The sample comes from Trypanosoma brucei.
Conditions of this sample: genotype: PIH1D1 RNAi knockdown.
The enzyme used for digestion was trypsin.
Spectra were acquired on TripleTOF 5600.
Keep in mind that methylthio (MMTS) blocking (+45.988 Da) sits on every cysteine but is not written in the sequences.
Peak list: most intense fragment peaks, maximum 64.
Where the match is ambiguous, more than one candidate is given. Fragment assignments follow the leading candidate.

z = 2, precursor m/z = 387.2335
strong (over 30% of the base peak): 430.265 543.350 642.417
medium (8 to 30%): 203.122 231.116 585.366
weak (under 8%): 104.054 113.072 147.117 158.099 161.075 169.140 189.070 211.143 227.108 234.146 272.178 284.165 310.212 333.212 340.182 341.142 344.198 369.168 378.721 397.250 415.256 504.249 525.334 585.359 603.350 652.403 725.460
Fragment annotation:
104.054: immonium M
203.122: a2+
211.143: int LP
231.116: b2+
234.146: y2+
272.178: y5++
284.165: int PVS
310.212: int VLP
333.212: y3+
344.198: b3+
378.721: prec-NH3++
397.250: int LPVS
430.265: y4+
525.334: y5-H2O+
543.350: y5+
642.417: y6+
Suggested sequence: MVLPVSK
Reliability: 99%
Lower-ranked matches: none found
Modifications: none
Error: +1.0 ppm
Share of listed intensity explained: 84%
Bonds covered: 5 of 6
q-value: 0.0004
Neutral mass: 772.452 Da
Stretches of unproven order: S6-K7